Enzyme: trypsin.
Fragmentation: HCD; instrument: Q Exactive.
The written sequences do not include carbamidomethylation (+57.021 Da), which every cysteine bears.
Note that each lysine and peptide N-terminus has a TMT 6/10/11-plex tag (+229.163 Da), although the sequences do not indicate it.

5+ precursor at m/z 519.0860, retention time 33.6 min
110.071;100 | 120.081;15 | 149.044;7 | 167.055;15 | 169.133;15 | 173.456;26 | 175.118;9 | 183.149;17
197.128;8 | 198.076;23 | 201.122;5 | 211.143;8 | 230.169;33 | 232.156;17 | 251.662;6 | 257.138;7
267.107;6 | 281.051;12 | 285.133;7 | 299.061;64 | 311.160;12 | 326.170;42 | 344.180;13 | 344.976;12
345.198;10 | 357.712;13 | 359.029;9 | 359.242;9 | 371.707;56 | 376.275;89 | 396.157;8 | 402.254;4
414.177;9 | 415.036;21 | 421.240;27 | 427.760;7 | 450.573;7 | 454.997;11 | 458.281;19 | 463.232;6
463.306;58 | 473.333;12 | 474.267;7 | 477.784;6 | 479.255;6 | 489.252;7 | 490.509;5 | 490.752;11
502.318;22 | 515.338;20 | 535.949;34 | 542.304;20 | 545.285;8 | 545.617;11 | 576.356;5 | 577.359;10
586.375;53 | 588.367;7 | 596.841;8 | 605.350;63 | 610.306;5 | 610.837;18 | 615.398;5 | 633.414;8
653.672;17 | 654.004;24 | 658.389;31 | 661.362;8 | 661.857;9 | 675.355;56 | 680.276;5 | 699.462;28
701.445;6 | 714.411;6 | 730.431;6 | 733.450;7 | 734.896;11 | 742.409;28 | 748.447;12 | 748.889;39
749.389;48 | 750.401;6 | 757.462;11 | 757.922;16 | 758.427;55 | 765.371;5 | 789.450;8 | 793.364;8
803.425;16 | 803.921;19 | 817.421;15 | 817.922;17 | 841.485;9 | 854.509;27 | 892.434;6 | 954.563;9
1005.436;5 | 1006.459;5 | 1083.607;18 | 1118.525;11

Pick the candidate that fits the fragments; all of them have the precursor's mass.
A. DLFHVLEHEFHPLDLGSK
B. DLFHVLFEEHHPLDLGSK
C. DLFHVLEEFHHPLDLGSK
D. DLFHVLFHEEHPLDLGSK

Option A: DLFHVLEHEFHPLDLGSK.

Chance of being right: 0.99
Annotated peaks: 110.071 -> imm. H, 120.081 -> imm. F, 183.149 -> internal PL-CO, 211.143 -> internal PL, 230.169 -> whole tag, 232.156 -> y2²⁺, 251.662 -> y3-H2O²⁺, 257.138 -> internal FH-CO, 267.107 -> internal EH, 285.133 -> internal FH, 326.170 -> internal PLD, 345.198 -> b1, 371.707 -> b4²⁺, 376.275 -> y1, 414.177 -> internal HEF, 421.240 -> b5²⁺, 450.573 -> b9³⁺, 458.281 -> b2, 463.232 -> internal HPLD, 463.306 -> y2, 477.784 -> b6²⁺, 502.318 -> y3-H2O, 542.304 -> b7²⁺, 545.285 -> b11³⁺, 545.617 -> b11³⁺ iso1, 577.359 -> a3, 605.350 -> b3, 610.837 -> b8²⁺, 615.398 -> y4-H2O, 633.414 -> y4, 653.672 -> b14³⁺, 654.004 -> b14³⁺ iso1, 675.355 -> b9²⁺, 714.411 -> a4, 730.431 -> y5-H2O, 742.409 -> b4, 748.447 -> y5, 748.889 -> b10²⁺, 749.389 -> b10²⁺ iso1, 817.421 -> b11²⁺, 817.922 -> b11²⁺ iso1, 841.485 -> b5, 954.563 -> b6, 1083.607 -> b7